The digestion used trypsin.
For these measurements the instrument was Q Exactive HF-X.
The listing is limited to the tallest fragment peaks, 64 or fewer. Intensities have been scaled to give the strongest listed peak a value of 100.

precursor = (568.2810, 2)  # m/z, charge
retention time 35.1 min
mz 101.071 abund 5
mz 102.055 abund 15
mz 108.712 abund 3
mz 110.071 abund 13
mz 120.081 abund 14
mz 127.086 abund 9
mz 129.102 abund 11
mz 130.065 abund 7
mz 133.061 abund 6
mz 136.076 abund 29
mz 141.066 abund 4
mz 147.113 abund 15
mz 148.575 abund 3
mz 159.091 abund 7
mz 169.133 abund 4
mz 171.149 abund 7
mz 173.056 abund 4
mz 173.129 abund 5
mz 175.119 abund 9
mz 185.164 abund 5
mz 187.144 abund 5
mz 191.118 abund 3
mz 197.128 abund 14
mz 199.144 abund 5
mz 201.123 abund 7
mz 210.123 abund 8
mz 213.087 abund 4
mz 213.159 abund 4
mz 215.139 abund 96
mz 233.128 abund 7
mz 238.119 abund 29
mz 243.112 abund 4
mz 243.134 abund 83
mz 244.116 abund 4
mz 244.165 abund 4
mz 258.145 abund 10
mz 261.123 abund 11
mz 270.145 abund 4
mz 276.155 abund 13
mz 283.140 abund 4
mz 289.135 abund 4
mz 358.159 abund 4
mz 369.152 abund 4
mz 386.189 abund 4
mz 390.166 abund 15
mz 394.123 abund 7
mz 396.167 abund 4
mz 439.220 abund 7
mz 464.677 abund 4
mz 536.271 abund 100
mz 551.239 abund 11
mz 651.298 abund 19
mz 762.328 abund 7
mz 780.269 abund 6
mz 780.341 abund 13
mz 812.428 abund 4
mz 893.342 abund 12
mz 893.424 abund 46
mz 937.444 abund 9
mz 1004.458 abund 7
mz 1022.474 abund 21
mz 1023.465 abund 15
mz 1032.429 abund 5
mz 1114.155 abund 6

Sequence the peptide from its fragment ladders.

The precursor appears at m/z 568.2810 with charge 2+; its neutral mass is 1134.547 Da.

y series, read from the C-terminus, beginning at water plus a proton (19.018):
y1 147.113: +128.095 = K
y2 276.155: +129.042 = E
y3 439.220: +163.065 = Y
y4 536.271: +97.051 = P
y5 651.298: +115.027 = D
y6 780.341: +129.043 = E
y7 893.424: +113.083 = L/I
y8 1022.474: +129.050 = E
MH+ minus the last y ion: 113.08 = L/I

The peptide in the match is IELEDPYEK, at 1134.544 Da by calculation. Caveat: nothing in these steps tells L from I.

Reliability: secure
Ion assignments:
536.271	y4
215.139	a2
243.134	b2
893.424	y7
136.076	imm Y
1022.474	y8
651.298	y5
390.166	PYE internal
147.113	y1
102.055	imm E
780.341	y6
276.155	y2
129.102	y1-H2O
261.123	PY internal
258.145	y2-H2O
1004.458	y8-H2O
762.328	y6-H2O
439.220	y3
233.128	PY-CO internal
358.159	LED internal
213.087	DP internal